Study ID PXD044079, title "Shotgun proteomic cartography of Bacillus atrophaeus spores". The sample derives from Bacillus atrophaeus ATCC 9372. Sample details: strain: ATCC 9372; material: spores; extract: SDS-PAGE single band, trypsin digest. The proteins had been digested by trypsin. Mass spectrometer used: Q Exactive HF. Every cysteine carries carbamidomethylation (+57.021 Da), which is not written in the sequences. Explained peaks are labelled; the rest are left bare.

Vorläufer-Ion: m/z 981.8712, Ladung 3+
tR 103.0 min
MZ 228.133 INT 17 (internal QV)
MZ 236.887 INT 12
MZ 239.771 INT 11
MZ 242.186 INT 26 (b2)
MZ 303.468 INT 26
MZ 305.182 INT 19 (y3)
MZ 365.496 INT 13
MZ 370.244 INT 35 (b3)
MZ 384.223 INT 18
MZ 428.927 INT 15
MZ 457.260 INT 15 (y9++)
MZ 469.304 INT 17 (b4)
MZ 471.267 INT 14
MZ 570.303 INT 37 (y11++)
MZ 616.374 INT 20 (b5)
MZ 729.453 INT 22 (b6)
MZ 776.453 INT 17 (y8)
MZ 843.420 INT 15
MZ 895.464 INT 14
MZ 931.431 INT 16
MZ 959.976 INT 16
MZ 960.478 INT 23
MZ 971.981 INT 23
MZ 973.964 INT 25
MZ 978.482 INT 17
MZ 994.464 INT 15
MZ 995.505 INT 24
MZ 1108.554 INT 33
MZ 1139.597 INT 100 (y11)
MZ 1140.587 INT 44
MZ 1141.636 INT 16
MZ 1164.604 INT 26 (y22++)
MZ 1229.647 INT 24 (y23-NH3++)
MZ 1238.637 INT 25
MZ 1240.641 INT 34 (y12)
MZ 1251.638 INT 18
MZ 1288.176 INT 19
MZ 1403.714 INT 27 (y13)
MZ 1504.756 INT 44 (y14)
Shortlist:
1. LKQVFLNLANNALTYTPEHGTVTISAK 90%
Elemental formula: C133H215N35O40
Monoisotopic mass: 2942.5866 Da
From protein: histidine kinase (BATR1942_12335, A0ABM5LZR2)
Position in protein: 470-496
Taxon: Bacillus atrophaeus